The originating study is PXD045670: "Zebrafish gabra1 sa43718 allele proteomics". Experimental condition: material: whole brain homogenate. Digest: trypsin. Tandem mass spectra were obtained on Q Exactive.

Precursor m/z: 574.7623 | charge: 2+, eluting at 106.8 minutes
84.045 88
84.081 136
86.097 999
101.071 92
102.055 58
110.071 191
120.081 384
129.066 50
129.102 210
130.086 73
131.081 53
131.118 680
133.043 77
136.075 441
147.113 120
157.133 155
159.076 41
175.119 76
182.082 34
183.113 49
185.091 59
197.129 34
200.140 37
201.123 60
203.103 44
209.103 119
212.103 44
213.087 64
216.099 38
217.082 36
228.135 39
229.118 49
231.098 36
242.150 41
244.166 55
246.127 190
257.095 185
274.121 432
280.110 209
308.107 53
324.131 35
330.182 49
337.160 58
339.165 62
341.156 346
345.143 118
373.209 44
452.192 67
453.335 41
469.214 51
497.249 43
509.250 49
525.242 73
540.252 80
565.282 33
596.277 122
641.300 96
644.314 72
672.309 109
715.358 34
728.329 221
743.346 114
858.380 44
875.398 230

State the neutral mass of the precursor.
1147.510 Da; that is (m/z − 1.00728) times 2.

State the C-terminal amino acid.
The residue is asparagine (N).

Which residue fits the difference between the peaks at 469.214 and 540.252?
Observed 71.038, residue mass 71.037, matched to alanine (A).

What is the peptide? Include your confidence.
- LC[Carbamidomethyl]FSTAQHAN [99%]

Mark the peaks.
341.156: y3; 469.214: y4; 540.252: y5; 641.300: y6; 728.329: y7; 875.398: y8; 274.121: b2; 324.131: y3-NH3; 452.192: y4-NH3; 246.127: a2; 209.103: HA internal; 280.110: C[Carbamidomethyl]F-CO internal; 308.107: C[Carbamidomethyl]F internal; 337.160: AQH internal; 84.045: Imm-Q-NH3; 86.097: Imm-L/I; 101.071: Imm-Q; 110.071: Imm-H; 120.081: Imm-F; 133.043: Imm-C(cam)

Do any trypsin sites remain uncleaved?
No, none.